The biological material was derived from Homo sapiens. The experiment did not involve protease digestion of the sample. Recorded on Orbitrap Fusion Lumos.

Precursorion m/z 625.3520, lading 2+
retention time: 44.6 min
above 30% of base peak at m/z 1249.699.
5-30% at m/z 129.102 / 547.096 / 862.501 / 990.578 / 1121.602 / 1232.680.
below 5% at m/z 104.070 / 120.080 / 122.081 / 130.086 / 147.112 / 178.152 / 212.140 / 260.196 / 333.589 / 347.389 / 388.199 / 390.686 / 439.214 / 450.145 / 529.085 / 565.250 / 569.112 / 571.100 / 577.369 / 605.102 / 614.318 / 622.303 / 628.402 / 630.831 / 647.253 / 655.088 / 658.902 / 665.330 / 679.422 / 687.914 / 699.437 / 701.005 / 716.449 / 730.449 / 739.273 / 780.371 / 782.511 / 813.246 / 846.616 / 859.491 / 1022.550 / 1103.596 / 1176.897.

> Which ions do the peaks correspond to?
- 147.112: y1 +K
- 260.196: y2 +L
- 628.402: y6
- 699.437: y7 +A
- 862.501: y8 +Y
- 1121.602: y10 +MQ
- 388.199: b3 +KMQ
- 622.303: b5 +YA
- 780.371: b7 +TG
- 390.686: b7++
- 439.214: b8++ +P
- 1103.596: b10 +LL
- 129.102: y1-H2O
- 130.086: y1-NH3
- 1249.699: parent

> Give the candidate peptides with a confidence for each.
KMQYATGPLLK
Estimated confidence: high

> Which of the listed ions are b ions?
b3, b5, b7, b8 and b10.

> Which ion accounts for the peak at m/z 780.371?
m/z 780.371, ion b7, the first 7 residues (KMQYATG), charge 1+.